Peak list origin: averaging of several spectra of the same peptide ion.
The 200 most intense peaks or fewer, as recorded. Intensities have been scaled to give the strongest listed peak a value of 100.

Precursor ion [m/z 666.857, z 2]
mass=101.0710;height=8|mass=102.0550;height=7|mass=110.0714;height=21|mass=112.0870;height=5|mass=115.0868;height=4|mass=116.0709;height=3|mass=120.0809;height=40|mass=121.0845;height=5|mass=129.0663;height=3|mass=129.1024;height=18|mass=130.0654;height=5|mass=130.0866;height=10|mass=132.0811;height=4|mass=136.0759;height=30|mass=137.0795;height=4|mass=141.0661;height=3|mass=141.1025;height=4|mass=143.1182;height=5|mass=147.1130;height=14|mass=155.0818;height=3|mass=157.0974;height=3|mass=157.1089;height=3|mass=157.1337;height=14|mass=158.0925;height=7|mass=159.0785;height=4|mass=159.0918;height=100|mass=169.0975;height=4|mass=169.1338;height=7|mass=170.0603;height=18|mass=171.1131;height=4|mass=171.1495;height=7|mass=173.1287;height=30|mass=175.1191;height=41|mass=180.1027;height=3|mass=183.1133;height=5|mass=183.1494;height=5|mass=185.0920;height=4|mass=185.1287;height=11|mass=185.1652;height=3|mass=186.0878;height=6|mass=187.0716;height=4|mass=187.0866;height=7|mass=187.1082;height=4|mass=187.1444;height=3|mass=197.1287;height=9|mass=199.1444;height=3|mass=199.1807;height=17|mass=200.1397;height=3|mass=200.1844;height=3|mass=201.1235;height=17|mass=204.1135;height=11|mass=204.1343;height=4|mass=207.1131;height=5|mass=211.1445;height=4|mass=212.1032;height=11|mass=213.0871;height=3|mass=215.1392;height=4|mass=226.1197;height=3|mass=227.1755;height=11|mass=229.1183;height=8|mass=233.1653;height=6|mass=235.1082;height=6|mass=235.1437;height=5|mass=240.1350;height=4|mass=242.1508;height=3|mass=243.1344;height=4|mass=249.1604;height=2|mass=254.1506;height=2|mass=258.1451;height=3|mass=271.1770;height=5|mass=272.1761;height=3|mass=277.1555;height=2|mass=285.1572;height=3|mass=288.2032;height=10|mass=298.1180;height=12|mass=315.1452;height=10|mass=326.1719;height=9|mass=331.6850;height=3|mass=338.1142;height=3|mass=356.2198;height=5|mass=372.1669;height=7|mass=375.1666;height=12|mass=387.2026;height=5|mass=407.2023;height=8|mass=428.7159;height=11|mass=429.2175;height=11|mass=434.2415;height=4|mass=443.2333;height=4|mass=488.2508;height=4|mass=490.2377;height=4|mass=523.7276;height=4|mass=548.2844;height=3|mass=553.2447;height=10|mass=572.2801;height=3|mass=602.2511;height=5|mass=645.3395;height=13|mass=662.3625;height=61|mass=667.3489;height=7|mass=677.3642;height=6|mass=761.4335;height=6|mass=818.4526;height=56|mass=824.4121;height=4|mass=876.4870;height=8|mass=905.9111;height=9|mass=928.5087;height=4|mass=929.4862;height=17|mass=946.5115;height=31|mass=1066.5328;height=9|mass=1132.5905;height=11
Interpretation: SLWQGVPNYLR
Reliability: very high
Formula: C62H93N17O16
Protein match: Phosphoenolpyruvate carboxylase (ppc, P00864)
Position in protein: 212-222
Annotated peaks:
159.0918  W immonium
662.3625  y5
818.4526  y7
175.1191  y1
946.5115  y8
136.0759  Y immonium
173.1287  a2
129.1024  GV-CO internal
201.1235  b2
929.4862  y8-NH3
645.3395  y5-NH3
375.1666  PNY internal
212.1032  PN internal
1132.5905  y9
288.2032  y2
315.1452  WQ internal
197.1287  VP internal
101.0710  Q immonium
158.0925  y1-NH3
372.1669  WQG internal
169.1338  VP-CO internal
761.4335  y6
186.0878  QG internal
387.2026  b3
183.1133  b2-H2O
271.1770  y2-NH3
112.0870  R-NH3 immonium
137.0795  Y immonium isotope
488.2508  PNYL internal
434.2415  y3-NH3
548.2844  y4-NH3
285.1572  QGV internal
157.0974  GV internal
572.2801  b5
331.6850  y5++
157.1089  y1-H2O
254.1506  GVP internal
277.1555  YL internal
249.1604  YL-CO internal

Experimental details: organism=Escherichia coli. For these spectra the fragmentation method was HCD.